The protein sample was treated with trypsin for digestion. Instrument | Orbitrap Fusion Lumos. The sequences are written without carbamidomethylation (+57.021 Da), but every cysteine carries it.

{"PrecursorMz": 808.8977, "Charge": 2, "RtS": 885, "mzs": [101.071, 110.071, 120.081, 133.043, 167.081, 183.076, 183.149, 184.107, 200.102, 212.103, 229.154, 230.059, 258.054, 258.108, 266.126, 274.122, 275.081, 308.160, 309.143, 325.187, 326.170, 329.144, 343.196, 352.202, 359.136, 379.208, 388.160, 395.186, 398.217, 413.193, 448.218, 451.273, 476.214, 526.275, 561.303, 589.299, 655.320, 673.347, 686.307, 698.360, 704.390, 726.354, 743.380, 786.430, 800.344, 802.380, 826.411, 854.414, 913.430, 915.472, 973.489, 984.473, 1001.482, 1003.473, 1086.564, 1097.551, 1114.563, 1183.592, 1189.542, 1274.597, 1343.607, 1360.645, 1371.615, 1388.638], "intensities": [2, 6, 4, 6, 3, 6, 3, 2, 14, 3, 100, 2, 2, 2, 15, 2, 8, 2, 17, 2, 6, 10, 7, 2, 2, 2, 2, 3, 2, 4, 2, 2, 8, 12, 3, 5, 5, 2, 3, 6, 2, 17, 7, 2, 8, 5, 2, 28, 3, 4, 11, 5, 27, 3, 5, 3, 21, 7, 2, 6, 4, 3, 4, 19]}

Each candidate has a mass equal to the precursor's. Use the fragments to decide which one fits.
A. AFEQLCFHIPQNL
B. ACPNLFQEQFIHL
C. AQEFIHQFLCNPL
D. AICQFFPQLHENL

The answer is C, AQEFIHQFLCNPL. Matching the b and y ions to the spectrum gives 2 for A, 1 for B, 12 for C and 0 for D.

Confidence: secure
Identified fragments:
101.071 → Imm-Q
110.071 → Imm-H
120.081 → Imm-F
133.043 → Imm-C(cam)
183.076 → b2-NH3
184.107 → internal NP-CO
200.102 → b2
212.103 → internal NP
229.154 → y2
258.108 → internal QE
266.126 → internal HQ
274.122 → internal LC
275.081 → internal CN
325.187 → y3-H2O
326.170 → y3-NH3
329.144 → b3
343.196 → y3
379.208 → internal IHQ
398.217 → internal FIH
413.193 → internal HQF
448.218 → a4
476.214 → b4
526.275 → internal FIHQ
561.303 → a5
589.299 → b5
686.307 → b11-NH3(2+)
698.360 → a6
726.354 → b6
854.414 → b7
973.489 → a8
1001.482 → b8
1086.564 → a9
1114.563 → b9
1274.597 → b10
1360.645 → a11
1371.615 → b11-NH3
1388.638 → b11